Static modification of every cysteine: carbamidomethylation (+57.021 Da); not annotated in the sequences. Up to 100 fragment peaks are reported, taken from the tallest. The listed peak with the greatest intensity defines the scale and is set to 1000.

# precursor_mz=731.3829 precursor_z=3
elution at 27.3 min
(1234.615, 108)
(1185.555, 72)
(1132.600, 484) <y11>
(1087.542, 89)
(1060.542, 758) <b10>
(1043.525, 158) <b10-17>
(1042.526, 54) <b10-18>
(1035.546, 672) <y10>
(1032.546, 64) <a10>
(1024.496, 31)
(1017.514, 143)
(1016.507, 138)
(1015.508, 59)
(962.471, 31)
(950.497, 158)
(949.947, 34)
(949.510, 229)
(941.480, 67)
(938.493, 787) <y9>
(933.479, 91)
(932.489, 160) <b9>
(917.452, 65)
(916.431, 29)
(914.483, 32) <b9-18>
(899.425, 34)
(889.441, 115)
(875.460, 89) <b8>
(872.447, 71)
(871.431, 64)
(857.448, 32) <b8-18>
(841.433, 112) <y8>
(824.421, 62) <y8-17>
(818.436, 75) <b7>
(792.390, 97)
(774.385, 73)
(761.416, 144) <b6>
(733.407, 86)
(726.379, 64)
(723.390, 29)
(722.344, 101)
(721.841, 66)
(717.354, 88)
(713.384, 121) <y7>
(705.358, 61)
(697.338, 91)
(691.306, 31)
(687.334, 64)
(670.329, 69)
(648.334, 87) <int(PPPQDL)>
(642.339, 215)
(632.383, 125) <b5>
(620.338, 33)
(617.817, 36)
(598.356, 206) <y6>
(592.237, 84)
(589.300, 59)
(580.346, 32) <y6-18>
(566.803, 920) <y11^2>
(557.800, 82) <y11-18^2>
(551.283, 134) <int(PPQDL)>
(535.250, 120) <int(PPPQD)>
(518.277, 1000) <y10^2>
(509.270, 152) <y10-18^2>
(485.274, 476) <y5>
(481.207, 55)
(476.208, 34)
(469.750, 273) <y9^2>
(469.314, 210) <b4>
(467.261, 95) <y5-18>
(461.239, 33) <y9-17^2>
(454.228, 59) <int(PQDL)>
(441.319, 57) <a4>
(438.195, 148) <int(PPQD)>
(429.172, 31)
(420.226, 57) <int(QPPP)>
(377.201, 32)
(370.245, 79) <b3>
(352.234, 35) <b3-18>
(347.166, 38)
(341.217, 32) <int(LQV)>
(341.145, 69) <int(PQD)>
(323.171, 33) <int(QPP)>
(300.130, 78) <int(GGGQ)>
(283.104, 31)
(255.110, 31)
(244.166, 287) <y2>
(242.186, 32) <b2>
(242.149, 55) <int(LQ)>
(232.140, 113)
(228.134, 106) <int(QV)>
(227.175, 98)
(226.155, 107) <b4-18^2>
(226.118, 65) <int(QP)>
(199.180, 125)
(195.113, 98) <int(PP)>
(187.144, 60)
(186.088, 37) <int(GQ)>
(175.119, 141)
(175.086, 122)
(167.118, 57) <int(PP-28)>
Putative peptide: KLQVYEGGGQPPPQDLPGSPK, almost certain
Modifications: none | Elemental formula: C98H154N26O31 | Precursor error: -0.2 ppm | Bonds covered: 16 of 20 | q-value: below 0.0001 | Protein match: Kinesin-like protein KIF18B (KIF18B, Q86Y91) | Protein positions: 386-406 | Species: Homo sapiens | Measured neutral mass: 2191.127 Da | Residues the ladder does not order: K1-L2, P17-S19, P20-K21

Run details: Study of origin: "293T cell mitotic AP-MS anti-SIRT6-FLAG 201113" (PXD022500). Species sampled: Homo sapiens. Recorded for this sample: strain: HEK293T; material: cells; treatment: paclitaxel (mitotic arrest); time: mitosis; medium: DMEM with 10% fetal bovine serum; extract: anti-FLAG immunoprecipitation, in-gel digest. Proteins were digested with trypsin. Instrument and fragmentation method: Q Exactive HF, HCD.